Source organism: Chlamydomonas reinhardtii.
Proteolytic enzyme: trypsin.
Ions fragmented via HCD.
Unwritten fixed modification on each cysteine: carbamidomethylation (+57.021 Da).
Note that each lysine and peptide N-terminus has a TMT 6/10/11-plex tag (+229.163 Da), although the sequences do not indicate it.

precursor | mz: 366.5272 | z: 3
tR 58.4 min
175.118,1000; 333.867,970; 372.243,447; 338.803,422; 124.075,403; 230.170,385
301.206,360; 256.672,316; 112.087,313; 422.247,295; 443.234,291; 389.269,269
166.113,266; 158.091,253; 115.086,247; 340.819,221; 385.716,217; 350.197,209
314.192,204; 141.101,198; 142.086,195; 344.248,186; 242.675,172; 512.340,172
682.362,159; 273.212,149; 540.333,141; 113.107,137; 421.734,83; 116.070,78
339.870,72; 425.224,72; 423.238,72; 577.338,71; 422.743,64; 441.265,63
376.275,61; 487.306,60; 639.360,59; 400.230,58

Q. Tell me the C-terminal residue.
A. Arginine, i.e. R.

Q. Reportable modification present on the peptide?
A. Yes. The peptide carries the following: phosphorylation on S3.

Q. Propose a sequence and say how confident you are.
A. AAS[Phospho]VERR 99%

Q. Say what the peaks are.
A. 112.087 is immonium R-NH3, 158.091 is y1-NH3, 166.113 is y2(2+), 175.118 is y1, 230.170 is tag ion, 273.212 is a1, 301.206 is b1, 314.192 is y2-NH3, 333.867 is p-H3PO4(3+), 344.248 is a2, 350.197 is y6-H3PO4(2+), 372.243 is b2, 441.265 is b3-H3PO4, 443.234 is y3-NH3, 540.333 is b4-H3PO4

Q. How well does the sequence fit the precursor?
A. The m/z should be 366.5270 in theory, so the error is +0.4 ppm.

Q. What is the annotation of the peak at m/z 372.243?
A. Assignment for m/z 372.243: b2, i.e. the first 2 residues (AA), charge 1+.